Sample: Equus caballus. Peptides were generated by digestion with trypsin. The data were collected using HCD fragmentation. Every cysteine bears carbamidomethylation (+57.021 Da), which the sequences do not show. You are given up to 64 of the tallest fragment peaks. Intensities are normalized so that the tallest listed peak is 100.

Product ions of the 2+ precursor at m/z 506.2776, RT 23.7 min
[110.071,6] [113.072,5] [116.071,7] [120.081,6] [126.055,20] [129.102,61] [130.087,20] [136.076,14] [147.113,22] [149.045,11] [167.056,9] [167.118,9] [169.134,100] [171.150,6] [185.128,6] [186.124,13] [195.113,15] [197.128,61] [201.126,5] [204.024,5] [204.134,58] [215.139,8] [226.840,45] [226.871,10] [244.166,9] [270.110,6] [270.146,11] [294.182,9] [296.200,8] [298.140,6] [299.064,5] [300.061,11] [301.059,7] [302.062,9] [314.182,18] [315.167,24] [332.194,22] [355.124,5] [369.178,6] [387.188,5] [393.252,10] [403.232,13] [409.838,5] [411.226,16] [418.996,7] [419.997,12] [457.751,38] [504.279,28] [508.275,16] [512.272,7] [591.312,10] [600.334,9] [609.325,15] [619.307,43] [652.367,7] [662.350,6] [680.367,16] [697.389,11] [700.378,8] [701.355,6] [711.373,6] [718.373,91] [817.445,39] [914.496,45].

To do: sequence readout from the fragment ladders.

Neutral mass 1010.541 Da (precursor m/z 506.2776, 2+).

y-ion series, C-terminus onward, starting at 19.018 (water plus a proton):
y1 147.113: +128.095 = K
y2 204.134: +57.021 = G
y3 332.194: +128.060 = Q
y4 403.232: +71.038 = A
y5 504.279: +101.047 = T
y6 619.307: +115.028 = D
y7 718.373: +99.066 = V
y8 817.445: +99.072 = V
y9 914.496: +97.051 = P
From the last y ion to the intact peptide (MH+): 97.05 = P

b ladder (N-terminus first), start = proton (1.007):
b2 195.113: +194.106 = a mass that would fit P + P
b3 294.182: +99.069 = V
b4 393.252: +99.070 = V
b5 508.275: +115.023 = D
b6 609.325: +101.050 = T
b7 680.367: +71.042 = A
Last b ion to MH+ minus water: 313.17 = an open gap

The matched peptide reads PPVVDTAQGK and has a calculated mass of 1010.540 Da.

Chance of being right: 0.99
Fragment assignments:
  129.102 y1-H2O
  130.087 y1-NH3
  147.113 y1
  167.118 a2
  169.134 int(PV-CO)
  186.124 y2-H2O
  195.113 b2
  197.128 int(PV)
  204.134 y2
  294.182 b3
  296.200 int(PVV)
  314.182 y3-H2O
  315.167 y3-NH3
  332.194 y3
  387.188 int(VDTA)
  393.252 b4
  403.232 y4
  411.226 int(PVVD)
  457.751 y9^2
  504.279 y5
  508.275 b5
  512.272 int(PVVDT)
  591.312 b6-H2O
  609.325 b6
  619.307 y6
  652.367 a7
  662.350 b7-H2O
  680.367 b7
  701.355 y7-NH3
  718.373 y7
  817.445 y8
  914.496 y9